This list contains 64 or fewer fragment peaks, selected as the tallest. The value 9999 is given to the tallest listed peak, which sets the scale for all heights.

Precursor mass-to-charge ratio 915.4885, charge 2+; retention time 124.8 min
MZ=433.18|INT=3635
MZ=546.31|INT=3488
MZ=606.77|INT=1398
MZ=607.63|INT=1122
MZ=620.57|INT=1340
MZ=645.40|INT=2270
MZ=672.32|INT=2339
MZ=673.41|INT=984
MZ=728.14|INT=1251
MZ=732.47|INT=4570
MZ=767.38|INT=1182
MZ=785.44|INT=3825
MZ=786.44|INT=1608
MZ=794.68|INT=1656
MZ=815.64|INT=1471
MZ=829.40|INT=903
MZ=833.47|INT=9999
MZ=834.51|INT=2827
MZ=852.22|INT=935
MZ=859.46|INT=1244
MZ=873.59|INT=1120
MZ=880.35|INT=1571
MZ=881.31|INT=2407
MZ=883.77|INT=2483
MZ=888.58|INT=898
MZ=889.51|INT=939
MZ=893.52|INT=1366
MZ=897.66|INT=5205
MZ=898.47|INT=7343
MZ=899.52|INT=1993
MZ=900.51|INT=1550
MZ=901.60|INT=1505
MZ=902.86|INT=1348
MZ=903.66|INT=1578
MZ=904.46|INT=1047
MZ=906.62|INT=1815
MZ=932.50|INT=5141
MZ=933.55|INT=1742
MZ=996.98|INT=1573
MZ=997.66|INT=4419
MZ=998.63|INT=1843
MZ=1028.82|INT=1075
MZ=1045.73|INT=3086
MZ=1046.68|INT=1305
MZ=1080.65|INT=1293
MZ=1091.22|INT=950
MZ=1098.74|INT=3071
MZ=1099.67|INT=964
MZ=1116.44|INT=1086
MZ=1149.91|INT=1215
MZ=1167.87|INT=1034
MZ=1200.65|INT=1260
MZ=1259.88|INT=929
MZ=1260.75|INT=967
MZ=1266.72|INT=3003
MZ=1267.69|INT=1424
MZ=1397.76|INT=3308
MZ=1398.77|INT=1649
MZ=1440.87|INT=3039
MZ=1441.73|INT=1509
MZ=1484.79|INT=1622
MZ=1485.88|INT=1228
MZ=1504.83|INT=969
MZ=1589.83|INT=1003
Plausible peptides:
  [+57.0215]-AIADEDLLVTSVLSGNR - moderate
Measured neutral mass: 1828.962 Da
Matched peaks:
833.47 y8
898.47 b8
932.50 y9
732.47 y7
997.66 b9
785.44 b7
433.18 y4
546.31 y5
1397.76 b13
1045.73 y10
1098.74 b10
1266.72 b12-18
834.51 y8 M+1
672.32 b6
645.40 y6
899.52 b8 M+1
998.63 b9 M+1
906.62 parent-18^2
933.55 y9 M+1
1398.77 b13 M+1
1484.79 b14
786.44 b7 M+1
1267.69 b12-18 M+1
1046.68 y10 M+1
1080.65 b10-18
1485.88 b14 M+1
767.38 b7-18
673.41 b6 M+1
1099.67 b10 M+1

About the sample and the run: Species: Staphylococcus aureus subsp. aureus str. Newman. The sample: strain: Newman; material: cells; medium: chemically defined medium without methionine; treatment: methionine addition after methionine deprivation; dose: 10 mM methionine; time: 60 min after methionine addition; method: Orbitrap Elite, label-free. Protease: trypsin. The technique used to fragment the peptides was CID. Fragment masses are of low resolution, good to about 0.5 m/z.